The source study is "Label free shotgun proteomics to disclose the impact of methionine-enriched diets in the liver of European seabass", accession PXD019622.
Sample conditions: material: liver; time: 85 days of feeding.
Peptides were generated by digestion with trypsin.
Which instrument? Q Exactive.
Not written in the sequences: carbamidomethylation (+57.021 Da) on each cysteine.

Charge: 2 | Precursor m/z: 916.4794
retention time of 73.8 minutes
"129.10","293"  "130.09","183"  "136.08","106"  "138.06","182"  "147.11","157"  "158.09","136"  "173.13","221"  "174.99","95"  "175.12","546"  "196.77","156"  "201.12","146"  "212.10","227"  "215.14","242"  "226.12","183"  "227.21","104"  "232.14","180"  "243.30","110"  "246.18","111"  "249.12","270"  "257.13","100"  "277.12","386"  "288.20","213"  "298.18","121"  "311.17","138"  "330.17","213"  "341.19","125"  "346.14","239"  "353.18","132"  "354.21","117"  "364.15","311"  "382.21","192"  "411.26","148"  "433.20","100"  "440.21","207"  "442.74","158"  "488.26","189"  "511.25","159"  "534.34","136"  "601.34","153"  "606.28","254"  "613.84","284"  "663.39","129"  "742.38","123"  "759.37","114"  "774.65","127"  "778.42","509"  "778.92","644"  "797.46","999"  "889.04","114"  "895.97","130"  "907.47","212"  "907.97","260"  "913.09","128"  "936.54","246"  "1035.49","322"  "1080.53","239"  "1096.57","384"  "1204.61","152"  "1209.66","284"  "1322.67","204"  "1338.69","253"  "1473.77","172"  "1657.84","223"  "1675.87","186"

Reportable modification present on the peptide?
Negative.

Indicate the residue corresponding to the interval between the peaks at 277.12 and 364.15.
The two peaks differ by 87.03; this matches serine (S), residue mass 87.03.

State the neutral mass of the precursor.
(m/z − 1.00728) × 2 = 1830.944 Da.

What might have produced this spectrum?
FESLELCRPVLQQGR (secure)

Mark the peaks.
y1+ 175.12
y2+ 232.14
y4+ 488.26
y5+ 601.34
y7+ 797.46
y10++ 613.84
y13++ 778.42
b2+ 277.12
b3+ 364.15
b5+ 606.28
b8+ 1035.49
b14+ 1657.84
y1-NH3+ 158.09
y8-NH3+ 936.54
y9-NH3+ 1096.57
y10-NH3+ 1209.66
y11-NH3+ 1338.69
b3-H2O+ 346.14
a2+ 249.12
parent-H2O++ 907.47
parent-NH3++ 907.97
internal SL-CO 173.13
internal SL 201.12
internal QQ 257.13
internal ESL 330.17
y13++ M+1 778.92

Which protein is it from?
Clathrin heavy chain (cltcl1, A0A8P4GES1), residues 430 to 444; the same sequence is also encoded elsewhere (other genes: 9).

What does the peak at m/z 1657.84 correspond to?
m/z 1657.84 corresponds to b14+, i.e. the first 14 residues (FESLELCRPVLQQG), charge 1+.

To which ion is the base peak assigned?
m/z: 797.46 | Ion: y7+ | Description: the last 7 residues (PVLQQGR), charge 1+